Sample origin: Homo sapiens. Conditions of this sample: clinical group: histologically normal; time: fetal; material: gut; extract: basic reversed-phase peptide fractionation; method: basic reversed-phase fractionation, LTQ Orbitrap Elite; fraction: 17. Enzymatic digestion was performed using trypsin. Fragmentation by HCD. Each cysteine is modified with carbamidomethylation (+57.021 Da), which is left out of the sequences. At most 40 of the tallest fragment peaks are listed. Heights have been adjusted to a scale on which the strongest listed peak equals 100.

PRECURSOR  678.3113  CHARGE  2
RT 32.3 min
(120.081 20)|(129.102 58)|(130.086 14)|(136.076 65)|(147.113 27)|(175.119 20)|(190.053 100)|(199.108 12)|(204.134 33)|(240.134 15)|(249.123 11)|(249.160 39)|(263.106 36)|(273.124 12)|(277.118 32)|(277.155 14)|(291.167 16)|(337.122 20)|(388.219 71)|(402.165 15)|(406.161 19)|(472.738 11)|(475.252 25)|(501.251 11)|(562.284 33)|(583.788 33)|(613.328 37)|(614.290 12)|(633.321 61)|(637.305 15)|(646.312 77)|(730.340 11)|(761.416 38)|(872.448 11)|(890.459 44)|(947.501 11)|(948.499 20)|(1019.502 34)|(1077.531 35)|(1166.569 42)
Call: [Acetyl]-M[Oxidation]FEEKASSPSGK
Chance of being right: 0.99
Other contenders: nothing close
Modified residues: acetylation on the N-terminus and oxidation on M1; Molecular formula: C57H90N14O22S; Theoretical neutral mass: 1354.6075 Da; Precursor error: +0.4 ppm; Matched intensity: 72%; Protein match: Threonine--tRNA ligase 1, cytoplasmic (TARS1, P26639); Position in protein: 1-12; Order not shown by the fragments: none
What each peak is: {"b1": 190.053, "prec-CH4SO++": 646.312, "y4": 388.219, "y7": 633.321, "y1-H2O": 129.102, "y9": 890.459, "y11": 1166.569, "y8": 761.416, "y10": 1019.502, "y6": 562.284, "y2": 204.134, "y11++": 583.788, "FE internal": 277.118, "y1": 147.113, "y5": 475.252, "Imm-F": 120.081, "b2": 337.122, "FEE internal": 406.161, "y3": 291.167, "b3-CH4SO": 402.165, "y1-NH3": 130.086, "b2-CH4SO": 273.124, "FE-CO internal": 249.123, "y10-H2O++": 501.251, "b6-CH4SO": 730.340, "y9-H2O": 872.448}